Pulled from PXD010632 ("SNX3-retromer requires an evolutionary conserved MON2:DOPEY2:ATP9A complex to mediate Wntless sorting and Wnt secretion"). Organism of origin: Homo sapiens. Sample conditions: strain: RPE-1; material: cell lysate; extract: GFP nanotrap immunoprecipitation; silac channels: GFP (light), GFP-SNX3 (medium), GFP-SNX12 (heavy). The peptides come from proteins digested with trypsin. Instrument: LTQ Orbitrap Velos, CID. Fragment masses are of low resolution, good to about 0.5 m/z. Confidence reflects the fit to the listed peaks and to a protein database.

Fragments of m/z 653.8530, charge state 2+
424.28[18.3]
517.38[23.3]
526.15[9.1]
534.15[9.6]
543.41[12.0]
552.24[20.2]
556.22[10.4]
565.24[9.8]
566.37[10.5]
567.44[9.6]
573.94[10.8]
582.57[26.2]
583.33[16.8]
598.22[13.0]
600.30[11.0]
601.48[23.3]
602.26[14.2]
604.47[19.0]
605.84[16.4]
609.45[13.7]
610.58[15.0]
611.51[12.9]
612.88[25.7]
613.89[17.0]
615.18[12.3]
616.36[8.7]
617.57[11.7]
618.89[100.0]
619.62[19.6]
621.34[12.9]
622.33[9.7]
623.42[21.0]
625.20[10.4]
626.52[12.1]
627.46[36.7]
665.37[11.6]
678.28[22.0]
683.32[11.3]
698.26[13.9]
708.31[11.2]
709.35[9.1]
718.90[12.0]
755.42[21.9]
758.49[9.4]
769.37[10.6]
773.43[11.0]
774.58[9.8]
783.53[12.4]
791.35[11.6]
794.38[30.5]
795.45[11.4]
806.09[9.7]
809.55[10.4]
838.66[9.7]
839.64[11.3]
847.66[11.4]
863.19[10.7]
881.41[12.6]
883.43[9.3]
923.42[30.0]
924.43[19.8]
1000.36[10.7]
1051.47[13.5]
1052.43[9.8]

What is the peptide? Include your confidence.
{"AALQEELQLC[+57.0215]K[+4.0251]": 0.99}

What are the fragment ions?
y(3) at 424.28; y(4) at 552.24; b(6)-NH3 at 625.20; y(5) at 665.37; b(7) at 755.42; y(6) at 794.38; y(6) isotope at 795.45; b(8) at 883.43; y(7) at 923.42; y(7) isotope at 924.43; y(8) at 1051.47; y(8) isotope at 1052.43

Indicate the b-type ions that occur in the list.
b7 and b8.

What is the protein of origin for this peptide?
Fatty acid synthase (FASN, P49327), residues 1132 to 1142.